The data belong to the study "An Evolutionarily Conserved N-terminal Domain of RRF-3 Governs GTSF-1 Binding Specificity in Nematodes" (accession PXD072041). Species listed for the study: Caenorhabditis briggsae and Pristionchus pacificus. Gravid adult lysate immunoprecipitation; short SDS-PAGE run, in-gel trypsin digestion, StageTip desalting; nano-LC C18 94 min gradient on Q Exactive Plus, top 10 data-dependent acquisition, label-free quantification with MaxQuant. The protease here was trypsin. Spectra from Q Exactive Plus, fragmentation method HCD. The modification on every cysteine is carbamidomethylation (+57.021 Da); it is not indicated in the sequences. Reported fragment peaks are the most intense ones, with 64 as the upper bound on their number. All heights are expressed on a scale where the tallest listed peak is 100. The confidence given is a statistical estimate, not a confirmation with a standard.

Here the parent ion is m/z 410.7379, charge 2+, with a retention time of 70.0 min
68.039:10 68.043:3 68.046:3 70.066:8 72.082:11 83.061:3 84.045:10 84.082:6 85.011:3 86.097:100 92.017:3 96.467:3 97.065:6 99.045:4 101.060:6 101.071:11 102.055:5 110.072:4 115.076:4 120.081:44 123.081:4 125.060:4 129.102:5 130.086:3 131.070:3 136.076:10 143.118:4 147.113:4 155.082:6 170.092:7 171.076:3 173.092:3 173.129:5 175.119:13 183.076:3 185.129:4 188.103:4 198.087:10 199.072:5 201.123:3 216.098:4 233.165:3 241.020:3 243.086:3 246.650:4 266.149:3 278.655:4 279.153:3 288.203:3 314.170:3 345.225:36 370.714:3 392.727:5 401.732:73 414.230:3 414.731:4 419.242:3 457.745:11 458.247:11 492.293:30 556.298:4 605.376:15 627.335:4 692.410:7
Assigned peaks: 175.119 = y1 +R, 288.203 = y2 +L, 345.225 = y3 +G, 492.293 = y4 +F, 246.650 = y4++, 605.376 = y5 +L, 692.410 = y6 +S, 216.098 = b2 +QS, 198.087 = b2-H2O, 199.072 = b2-NH3, 101.071 = a1, 188.103 = a2, 401.732 = prec-H2O++, 173.129 = int(SL-CO), 201.123 = int(SL), 84.045 = immonium Q-NH3, 86.097 = immonium L/I, 120.081 = immonium F
Candidates:
  QSLFGLR [0.99]
PTMs: none | Precursor mass error: +1.2 ppm | Share of listed intensity explained: 64% | Cleavages seen: 6 of 6 | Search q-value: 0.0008 | Source protein: Npp-8 (WBGene00277021, A0A2A6BYE7) | Protein's organism: Pristionchus pacificus | Measured neutral mass: 819.461 Da